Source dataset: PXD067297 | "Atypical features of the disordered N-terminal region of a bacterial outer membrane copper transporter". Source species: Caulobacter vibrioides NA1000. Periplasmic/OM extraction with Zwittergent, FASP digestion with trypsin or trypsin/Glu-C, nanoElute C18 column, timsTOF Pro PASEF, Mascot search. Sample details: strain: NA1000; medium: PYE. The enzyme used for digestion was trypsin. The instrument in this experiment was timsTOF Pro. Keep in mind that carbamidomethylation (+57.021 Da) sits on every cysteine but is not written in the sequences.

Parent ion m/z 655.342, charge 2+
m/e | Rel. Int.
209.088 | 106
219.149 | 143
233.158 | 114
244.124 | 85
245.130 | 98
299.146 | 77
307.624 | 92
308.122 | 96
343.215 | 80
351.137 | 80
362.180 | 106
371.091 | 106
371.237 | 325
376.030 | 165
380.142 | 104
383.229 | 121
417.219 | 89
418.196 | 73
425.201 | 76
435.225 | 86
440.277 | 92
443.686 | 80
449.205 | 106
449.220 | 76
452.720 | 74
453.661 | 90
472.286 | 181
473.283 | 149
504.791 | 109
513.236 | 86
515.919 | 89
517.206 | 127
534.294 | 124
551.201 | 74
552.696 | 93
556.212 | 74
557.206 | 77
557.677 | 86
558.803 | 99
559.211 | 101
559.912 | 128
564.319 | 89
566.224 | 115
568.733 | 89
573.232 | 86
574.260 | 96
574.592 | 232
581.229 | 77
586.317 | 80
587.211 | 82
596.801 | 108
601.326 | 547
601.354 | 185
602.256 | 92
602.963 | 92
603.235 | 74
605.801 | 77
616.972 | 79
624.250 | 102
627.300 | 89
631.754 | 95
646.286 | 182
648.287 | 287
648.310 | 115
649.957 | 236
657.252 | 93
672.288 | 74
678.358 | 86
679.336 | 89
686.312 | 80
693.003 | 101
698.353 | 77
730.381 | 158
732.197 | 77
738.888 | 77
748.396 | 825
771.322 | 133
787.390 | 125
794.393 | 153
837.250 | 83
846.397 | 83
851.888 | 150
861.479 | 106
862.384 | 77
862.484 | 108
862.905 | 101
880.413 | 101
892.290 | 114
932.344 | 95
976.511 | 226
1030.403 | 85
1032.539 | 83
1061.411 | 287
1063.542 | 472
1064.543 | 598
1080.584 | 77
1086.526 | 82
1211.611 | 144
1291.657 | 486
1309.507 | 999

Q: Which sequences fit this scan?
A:
* VFSDIFETPVR - 99%

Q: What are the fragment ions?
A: 371.237 [y3 +PVR] | 472.286 [y4 +T] | 601.326 [y5 +E] | 748.396 [y6 +F] | 861.479 [y7 +I] | 976.511 [y8 +D] | 1063.542 [y9 +S] | 605.801 [y10²⁺ +F] | 449.205 [b4] | 730.381 [y6-H2O] | 596.801 [y10-H2O²⁺] | 219.149 [a2] | 862.484 [y7 M+1] | 1064.543 [y9 M+1]

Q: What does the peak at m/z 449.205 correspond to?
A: m/z 449.205 = b4; the first 4 residues (VFSD), charge 1+.

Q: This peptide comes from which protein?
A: Glucokinase (CCNA_02549, A0A0H3CAT2), residues 265 to 275.

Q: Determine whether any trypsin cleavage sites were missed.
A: Missed cleavages: none.

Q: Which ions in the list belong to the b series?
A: b4.